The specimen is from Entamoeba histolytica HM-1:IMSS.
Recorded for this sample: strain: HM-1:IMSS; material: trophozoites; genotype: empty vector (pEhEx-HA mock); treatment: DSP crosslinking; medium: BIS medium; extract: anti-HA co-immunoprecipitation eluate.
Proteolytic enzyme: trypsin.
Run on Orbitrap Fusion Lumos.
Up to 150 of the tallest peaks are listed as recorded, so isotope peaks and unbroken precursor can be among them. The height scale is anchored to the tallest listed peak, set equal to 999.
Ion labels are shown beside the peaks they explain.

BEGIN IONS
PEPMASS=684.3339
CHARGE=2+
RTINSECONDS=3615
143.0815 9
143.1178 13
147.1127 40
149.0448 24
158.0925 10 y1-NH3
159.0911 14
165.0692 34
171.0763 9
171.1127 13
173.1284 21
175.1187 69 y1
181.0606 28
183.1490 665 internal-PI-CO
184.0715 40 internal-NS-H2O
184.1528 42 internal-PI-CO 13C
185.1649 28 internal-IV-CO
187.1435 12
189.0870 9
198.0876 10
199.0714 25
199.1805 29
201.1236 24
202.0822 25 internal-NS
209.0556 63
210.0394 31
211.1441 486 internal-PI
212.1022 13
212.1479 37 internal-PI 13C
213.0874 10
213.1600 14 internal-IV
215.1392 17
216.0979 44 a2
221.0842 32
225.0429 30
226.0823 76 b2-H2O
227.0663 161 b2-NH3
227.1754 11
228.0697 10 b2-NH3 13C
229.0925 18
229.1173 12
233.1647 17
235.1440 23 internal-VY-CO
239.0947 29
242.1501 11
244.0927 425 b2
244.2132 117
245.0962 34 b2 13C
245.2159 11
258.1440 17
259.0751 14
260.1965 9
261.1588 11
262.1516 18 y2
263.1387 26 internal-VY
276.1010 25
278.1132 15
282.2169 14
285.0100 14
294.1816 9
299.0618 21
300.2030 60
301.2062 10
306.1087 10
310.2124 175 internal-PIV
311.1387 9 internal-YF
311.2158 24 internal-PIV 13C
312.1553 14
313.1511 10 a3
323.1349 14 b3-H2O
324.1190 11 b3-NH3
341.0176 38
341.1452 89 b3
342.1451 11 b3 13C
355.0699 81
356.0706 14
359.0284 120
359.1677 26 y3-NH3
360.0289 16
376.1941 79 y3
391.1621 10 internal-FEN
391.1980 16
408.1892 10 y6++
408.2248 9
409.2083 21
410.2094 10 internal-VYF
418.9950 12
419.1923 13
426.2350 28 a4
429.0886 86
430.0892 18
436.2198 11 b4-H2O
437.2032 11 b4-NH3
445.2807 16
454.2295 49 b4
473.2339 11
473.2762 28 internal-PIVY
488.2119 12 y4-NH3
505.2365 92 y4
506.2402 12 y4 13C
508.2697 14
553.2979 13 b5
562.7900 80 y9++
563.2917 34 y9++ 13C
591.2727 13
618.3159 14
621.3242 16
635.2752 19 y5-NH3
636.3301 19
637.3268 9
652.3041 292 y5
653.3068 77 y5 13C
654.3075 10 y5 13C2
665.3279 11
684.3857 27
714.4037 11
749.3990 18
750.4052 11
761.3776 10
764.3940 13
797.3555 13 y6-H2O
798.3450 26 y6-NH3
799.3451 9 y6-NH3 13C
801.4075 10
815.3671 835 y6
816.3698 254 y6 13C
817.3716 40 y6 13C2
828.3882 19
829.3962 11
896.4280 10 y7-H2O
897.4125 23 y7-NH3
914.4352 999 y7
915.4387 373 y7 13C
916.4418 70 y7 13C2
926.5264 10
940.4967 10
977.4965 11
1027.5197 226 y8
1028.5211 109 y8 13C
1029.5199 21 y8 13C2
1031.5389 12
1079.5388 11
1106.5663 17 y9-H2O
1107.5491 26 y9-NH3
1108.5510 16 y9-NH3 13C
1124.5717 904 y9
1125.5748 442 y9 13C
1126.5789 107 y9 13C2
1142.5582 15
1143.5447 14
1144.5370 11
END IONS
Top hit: DQPIVYFENSR
Chance of being right: 0.99
Mods: none
Formula: C61H90N16O20
Monoisotopic mass: 1366.6517 Da
Precursor mass error: +1.1 ppm
Matched intensity: 82%
Backbone bonds with an ion: 9 of 10
Organism: Entamoeba histolytica